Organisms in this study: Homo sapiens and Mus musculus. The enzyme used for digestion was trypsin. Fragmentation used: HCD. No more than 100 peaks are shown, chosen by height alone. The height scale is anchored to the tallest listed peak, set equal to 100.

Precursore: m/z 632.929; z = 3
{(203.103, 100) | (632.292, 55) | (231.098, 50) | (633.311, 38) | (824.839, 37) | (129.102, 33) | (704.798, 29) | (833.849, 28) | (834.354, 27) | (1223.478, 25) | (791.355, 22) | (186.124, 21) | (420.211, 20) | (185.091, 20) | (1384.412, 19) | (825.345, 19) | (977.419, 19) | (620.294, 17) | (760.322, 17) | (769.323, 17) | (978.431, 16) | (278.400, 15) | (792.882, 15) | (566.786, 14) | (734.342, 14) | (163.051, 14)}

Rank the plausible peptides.
TEEEGKMDGEGNAEDGTK
Certainty: 0.99
Not ruled out: none found

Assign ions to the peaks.
203.103 is a2; 231.098 is b2; 824.839 is y16-H2O(2+); 129.102 is y1-H2O; 704.798 is y14(2+); 833.849 is y16(2+); 834.354 is y16(2+) 13C; 1223.478 is y12; 791.355 is y8; 186.124 is GK internal; 420.211 is y4; 825.345 is y16-H2O(2+) 13C; 977.419 is y10; 620.294 is y6; 760.322 is y15-H2O(2+); 769.323 is y15(2+); 978.431 is y10 13C; 734.342 is y7

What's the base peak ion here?
mz=203.103; ion=a2; description=the first 2 residues (TE), charge 1+, minus CO

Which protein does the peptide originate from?
Sodium channel regulatory subunit beta-2 (Scn2b, Q56A07, Mus musculus), residues 198 to 215.